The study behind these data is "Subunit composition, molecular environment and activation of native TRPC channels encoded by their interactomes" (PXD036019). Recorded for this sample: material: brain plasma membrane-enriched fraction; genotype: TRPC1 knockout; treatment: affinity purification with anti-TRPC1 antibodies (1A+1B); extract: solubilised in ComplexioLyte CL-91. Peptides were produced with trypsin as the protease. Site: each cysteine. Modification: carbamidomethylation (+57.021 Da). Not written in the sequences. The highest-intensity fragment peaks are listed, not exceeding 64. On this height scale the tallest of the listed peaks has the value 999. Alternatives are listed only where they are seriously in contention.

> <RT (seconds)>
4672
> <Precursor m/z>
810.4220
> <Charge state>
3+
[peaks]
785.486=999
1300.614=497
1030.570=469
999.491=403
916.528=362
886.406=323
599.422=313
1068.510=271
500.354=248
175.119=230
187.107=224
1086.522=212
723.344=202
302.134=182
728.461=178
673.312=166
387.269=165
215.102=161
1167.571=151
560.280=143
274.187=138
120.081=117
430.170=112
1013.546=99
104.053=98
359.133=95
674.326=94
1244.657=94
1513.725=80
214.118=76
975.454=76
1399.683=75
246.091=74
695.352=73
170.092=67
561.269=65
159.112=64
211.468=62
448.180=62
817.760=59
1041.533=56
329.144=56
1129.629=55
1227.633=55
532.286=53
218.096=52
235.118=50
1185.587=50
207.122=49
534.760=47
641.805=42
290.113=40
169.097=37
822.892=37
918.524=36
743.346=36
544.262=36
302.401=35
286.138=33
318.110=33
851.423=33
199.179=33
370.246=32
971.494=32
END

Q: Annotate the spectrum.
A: 104.053 -> imm. M | 159.112 -> SV-CO internal | 169.097 -> SV-H2O internal | 175.119 -> y1 | 187.107 -> SV internal | 207.122 -> PH-CO internal | 214.118 -> VN internal | 215.102 -> VD internal | 218.096 -> NM-CO internal | 235.118 -> PH internal | 246.091 -> NM internal | 274.187 -> y2 | 286.138 -> GEV internal | 302.134 -> SVD internal | 318.110 -> MGE internal | 329.144 -> DVN internal | 370.246 -> y3-NH3 | 387.269 -> y3 | 500.354 -> y4 | 532.286 -> a5 | 534.760 -> b9-H2O++ | 560.280 -> b5 | 599.422 -> y5 | 641.805 -> b11-H2O++ | 674.326 -> PHYYL internal | 695.352 -> a6 | 723.344 -> b6 | 728.461 -> y6 | 785.486 -> y7 | 822.892 -> b14++ | 886.406 -> b7 | 916.528 -> y8 | 971.494 -> a8 | 999.491 -> b8 | 1013.546 -> y9-NH3 | 1030.570 -> y9 | 1068.510 -> b9-H2O | 1086.522 -> b9 | 1129.629 -> y10 | 1167.571 -> b10-H2O | 1185.587 -> b10 | 1227.633 -> y11-NH3 | 1244.657 -> y11 | 1300.614 -> b11 | 1399.683 -> b12 | 1513.725 -> b13

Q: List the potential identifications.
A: {"[-17.0265]-QTIPHYYLSVDVNMGEVLLVR": "confident, 99%"}

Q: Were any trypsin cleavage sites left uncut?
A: No site was missed.